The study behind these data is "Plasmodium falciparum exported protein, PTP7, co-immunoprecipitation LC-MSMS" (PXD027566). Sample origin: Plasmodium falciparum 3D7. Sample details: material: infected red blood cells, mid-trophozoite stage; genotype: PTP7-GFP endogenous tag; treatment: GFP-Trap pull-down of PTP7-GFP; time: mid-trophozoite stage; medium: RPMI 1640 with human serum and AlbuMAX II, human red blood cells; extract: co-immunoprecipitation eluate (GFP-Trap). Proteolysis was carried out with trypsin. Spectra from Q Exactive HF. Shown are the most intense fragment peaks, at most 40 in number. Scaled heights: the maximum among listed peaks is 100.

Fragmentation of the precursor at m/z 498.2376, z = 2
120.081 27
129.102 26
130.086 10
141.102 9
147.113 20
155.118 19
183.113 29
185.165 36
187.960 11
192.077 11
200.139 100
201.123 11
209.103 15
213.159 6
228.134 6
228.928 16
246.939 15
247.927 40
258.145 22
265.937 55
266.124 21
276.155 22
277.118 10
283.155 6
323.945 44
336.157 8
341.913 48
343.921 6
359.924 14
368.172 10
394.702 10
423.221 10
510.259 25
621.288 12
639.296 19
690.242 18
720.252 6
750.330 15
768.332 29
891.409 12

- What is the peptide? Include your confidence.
  NLEESFEK
Estimated probability: 99%

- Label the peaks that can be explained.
  200.139 (a2), 768.332 (y6), 120.081 (imm F), 129.102 (y1-H2O), 510.259 (y4), 258.145 (y2-H2O), 276.155 (y2), 147.113 (y1), 639.296 (y5), 750.330 (y6-H2O), 621.288 (y5-H2O), 423.221 (y3), 130.086 (y1-NH3), 228.134 (b2)

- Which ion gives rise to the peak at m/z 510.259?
  m/z 510.259 corresponds to y4, i.e. the last 4 residues (SFEK), charge 1+.